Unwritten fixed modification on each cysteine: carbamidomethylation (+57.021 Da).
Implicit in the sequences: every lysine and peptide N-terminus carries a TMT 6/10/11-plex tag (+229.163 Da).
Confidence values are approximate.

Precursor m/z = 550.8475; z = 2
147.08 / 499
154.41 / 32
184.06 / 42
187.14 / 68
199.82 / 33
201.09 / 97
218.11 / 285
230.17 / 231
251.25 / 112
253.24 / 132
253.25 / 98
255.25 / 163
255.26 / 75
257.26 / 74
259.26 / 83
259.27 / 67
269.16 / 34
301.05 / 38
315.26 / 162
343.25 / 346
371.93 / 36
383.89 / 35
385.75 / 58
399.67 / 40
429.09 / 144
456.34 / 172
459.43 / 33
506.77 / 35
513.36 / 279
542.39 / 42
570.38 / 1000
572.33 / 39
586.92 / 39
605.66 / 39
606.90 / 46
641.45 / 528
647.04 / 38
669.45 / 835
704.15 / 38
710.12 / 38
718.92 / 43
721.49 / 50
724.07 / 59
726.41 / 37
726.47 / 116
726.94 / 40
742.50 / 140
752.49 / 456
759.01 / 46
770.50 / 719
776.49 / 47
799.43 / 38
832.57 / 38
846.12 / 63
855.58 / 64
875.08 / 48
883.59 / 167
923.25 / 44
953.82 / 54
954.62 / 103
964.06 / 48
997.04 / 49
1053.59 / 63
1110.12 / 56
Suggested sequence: LLGGVTIAQ
How sure: 0.99
Other contenders: none found
Chemical formula: C47[13C]4H90N11[15N]O14
Monoisotopic mass: 1099.6804 Da
Stretches of unproven order: none
Ions assigned: 147.08 is y1 | 218.11 is y2 | 343.25 is b1 | 456.34 is b2 | 513.36 is b3 | 570.38 is b4 | 669.45 is b5 | 770.50 is b6 | 883.59 is b7 | 954.62 is b8 | 201.09 is y2-NH3 | 752.49 is b6-H2O | 315.26 is a1 | 542.39 is a4 | 641.45 is a5 | 742.50 is a6 | 230.17 is tag ion

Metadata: The sample derives from Cyprinodon variegatus. The digesting enzyme was trypsin. MS instrument: LTQ Orbitrap Elite.